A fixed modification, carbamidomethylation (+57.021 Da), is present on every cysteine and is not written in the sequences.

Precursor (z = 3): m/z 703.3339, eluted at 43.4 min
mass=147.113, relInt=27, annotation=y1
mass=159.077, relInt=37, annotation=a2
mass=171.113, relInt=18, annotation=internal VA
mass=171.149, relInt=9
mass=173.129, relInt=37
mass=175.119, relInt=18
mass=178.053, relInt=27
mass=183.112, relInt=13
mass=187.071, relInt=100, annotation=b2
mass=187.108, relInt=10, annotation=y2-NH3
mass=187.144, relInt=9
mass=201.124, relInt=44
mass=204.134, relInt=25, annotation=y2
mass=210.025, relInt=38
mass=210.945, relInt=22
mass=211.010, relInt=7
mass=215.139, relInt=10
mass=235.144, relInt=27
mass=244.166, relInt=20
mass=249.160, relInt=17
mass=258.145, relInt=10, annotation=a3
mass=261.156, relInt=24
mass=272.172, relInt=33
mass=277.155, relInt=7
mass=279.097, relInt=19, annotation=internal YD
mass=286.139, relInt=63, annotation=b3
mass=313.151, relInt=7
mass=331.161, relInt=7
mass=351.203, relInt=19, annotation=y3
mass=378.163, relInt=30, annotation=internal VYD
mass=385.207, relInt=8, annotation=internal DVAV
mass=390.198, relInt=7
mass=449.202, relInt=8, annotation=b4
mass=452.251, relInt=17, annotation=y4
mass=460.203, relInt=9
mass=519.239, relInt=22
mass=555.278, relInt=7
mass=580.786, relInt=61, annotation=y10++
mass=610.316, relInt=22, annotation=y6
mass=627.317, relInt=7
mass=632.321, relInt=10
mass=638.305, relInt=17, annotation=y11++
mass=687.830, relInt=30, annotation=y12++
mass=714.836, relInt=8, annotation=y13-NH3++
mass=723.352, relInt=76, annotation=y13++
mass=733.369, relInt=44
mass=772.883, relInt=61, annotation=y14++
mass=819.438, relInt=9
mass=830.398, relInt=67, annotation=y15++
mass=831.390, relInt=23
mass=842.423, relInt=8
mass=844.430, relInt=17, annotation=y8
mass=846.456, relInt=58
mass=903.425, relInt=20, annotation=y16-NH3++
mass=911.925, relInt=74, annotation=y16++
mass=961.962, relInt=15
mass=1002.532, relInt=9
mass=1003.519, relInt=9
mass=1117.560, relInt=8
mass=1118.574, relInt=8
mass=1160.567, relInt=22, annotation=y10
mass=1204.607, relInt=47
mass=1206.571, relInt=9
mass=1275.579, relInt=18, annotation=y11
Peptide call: GEVYDVAVDCRPHSATFGK
Probability: 0.99
Elemental formula: C91H138N26O30S
Error: +0.3 ppm
Share of listed intensity explained: 56%
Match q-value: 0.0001

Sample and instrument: Recorded for this sample: organism: human gut metagenome; material: feces; clinical group: healthy; extract: protein fraction from sequential DNA/RNA/protein extraction, in-gel tryptic digest. The proteins had been digested by trypsin. Instrument | Q Exactive HF.